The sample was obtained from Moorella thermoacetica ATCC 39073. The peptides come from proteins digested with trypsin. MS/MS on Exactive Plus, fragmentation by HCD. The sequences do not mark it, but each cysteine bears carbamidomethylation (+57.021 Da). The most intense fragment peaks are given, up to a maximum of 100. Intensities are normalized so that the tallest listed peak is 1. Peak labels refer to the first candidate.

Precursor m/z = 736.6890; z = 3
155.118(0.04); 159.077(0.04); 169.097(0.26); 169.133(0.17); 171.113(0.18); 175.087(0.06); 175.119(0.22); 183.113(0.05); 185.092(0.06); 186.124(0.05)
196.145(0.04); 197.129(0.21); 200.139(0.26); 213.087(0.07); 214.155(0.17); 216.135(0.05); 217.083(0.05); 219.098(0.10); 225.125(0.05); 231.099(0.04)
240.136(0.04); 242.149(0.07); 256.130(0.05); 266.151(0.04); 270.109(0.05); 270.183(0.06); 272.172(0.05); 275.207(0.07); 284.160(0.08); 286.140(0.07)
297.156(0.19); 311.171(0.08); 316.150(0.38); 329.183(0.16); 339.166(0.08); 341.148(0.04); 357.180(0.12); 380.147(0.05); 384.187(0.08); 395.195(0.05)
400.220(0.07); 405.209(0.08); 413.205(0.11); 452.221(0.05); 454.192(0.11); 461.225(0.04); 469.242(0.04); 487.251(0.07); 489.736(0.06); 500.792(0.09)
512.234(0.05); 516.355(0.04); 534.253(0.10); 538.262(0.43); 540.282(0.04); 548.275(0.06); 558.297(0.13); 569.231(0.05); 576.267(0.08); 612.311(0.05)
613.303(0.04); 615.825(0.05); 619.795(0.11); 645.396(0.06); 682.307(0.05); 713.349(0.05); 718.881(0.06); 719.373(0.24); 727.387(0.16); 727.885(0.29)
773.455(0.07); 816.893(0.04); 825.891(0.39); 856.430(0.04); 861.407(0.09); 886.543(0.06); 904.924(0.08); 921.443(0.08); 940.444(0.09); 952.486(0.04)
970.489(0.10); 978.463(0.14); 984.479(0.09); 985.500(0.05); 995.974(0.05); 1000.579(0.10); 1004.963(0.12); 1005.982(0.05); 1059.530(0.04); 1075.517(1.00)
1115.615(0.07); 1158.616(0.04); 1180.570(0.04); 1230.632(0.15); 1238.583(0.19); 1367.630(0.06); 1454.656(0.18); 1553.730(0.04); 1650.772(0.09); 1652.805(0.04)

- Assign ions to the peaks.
  AS internal 159.08 | AP internal 169.10 | PV-28 internal 169.13 | y1 175.12 | b2-17 183.11 | GK internal 186.12 | PV internal 197.13 | b2 200.14 | ET-18 internal 213.09 | SE internal 217.08 | ET internal 231.10 | SAP internal 256.13 | PVS-18 internal 266.15 | PVS internal 284.16 | b3-18 311.17 | VSE internal 316.15 | b3 329.18 | SEY internal 380.15 | b4 400.22 | y3 405.21 | PVSE internal 413.21 | y7-18^2+ 452.22 | y7^2+ 461.23 | b5-18 469.24 | b5 487.25 | y8^2+ 489.74 | y4 534.25 | y9^2+ 538.26 | b6-18 540.28 | PVSEY internal 576.27 | y10^2+ 619.80 | y6 719.37 | y14-18^2+ 816.89 | y14^2+ 825.89 | y15^2+ 861.41 | y16^2+ 904.92 | y7 921.44 | y17^2+ 940.44 | b10 970.49 | y8 978.46 | y18^2+ 1004.96 | y9 1075.52 | y10 1238.58 | y11 1367.63 | y12 1454.66 | y13 1553.73 | y14 1650.77

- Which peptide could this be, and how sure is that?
  AKEASAPVSEYPGW(+15.99)GKETER
P(correct): 0.90

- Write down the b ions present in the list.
  b2, b3, b4, b5 and b10.

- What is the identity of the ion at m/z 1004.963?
  Assignment for m/z 1004.963: y18^2+, i.e. the last 18 residues (EASAPVSEYPGWGKETER), charge 2+.